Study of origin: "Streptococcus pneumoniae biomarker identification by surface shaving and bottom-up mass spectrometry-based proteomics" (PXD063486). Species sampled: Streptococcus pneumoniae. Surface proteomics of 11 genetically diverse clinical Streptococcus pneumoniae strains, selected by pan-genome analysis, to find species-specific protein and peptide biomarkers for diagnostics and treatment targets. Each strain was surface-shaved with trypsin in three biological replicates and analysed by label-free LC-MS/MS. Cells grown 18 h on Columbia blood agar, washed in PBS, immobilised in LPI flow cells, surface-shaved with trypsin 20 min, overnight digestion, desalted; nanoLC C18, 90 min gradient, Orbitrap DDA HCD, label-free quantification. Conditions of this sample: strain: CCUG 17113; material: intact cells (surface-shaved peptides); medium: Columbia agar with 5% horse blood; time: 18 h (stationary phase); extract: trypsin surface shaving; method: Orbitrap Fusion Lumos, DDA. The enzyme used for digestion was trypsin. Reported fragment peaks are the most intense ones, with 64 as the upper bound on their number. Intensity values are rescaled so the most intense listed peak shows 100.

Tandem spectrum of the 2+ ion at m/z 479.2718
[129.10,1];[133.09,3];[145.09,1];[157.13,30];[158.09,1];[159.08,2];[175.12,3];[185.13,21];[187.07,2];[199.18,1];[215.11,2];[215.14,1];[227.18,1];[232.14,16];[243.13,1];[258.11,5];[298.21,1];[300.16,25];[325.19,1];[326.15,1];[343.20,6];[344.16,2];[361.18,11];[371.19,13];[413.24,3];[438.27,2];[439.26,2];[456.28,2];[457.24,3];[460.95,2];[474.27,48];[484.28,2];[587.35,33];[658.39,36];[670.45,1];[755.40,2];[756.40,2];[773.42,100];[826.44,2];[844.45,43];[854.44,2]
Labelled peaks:
773.42 y7
474.27 y4
844.45 y8
658.39 y6
587.35 y5
157.13 a2
300.16 b3
185.13 b2
232.14 y2
371.19 b4
361.18 y3
343.20 a4
258.11 internal ADA
413.24 internal DAII
175.12 y1
457.24 y4-NH3
456.28 a5
187.07 internal AD
484.28 b5
826.44 y8-H2O
215.11 y2-NH3
755.40 y7-H2O
159.08 internal AD-CO
344.16 y3-NH3
227.18 internal II
158.09 y1-NH3
215.14 internal IE-CO
298.21 internal AII
243.13 internal IE
199.18 internal II-CO
Hits:
1. LADAIIEGR, 0.99
Chemical formula: C41H72N12O14 | Monoisotopic mass: 956.5291 Da | Mass error: -0.1 ppm | Explained intensity: 96% | Bond coverage: 8 of 8 | Source protein: Small ribosomal subunit protein uS2 (rpsB, Q97N56) | Stretches of unproven order: none